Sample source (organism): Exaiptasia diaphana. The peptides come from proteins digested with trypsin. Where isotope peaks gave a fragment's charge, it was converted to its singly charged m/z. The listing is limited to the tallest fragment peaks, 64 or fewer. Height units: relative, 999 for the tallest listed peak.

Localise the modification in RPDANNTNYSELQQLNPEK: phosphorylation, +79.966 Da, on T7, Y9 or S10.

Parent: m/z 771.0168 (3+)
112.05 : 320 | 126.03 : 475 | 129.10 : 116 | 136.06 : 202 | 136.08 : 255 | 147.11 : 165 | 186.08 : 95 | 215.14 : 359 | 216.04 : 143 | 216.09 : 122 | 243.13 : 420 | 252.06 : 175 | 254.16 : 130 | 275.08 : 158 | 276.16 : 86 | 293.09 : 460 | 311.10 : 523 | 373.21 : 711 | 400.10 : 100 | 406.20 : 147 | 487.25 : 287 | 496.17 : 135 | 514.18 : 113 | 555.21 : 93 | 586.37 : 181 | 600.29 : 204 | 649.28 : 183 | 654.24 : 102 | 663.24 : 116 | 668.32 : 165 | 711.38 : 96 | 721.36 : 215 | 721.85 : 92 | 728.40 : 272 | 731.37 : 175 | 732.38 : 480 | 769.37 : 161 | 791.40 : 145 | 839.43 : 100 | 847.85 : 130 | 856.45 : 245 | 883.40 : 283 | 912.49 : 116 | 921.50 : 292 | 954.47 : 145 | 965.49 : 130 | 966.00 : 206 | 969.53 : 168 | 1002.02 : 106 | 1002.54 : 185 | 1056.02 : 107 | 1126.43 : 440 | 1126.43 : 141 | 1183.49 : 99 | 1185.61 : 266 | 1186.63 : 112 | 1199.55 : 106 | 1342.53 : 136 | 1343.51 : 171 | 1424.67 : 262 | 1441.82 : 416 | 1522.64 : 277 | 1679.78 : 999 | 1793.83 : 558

The answer is Y9, corresponding to RPDANNTNY[Phospho]SELQQLNPEK. The assignment to Y9 agrees with b(9) at 1126.43 and y(10) at 1185.61, while the assignment to S10 does not. The assignment to Y9 agrees with b(7) at 769.37 and b(8) at 883.40, while the assignment to T7 does not.

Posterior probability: 99%
Annotated peaks: 147.11 y(1), 276.16 y(2), 373.21 y(3), 487.25 y(4), 728.40 y(6), 856.45 y(7), 969.53 y(8), 1185.61 y(10), 254.16 b(2), 668.32 b(6), 769.37 b(7), 883.40 b(8), 1126.43 b(9), 1342.53 b(11), 129.10 y(1)-H2O, 711.38 y(6)-NH3, 839.43 y(7)-NH3, 555.21 b(9)-NH3^2+, 663.24 b(11)-NH3^2+, 847.85 b(14)-NH3^2+, 136.08 immonium Y, 216.04 immonium Y(ph)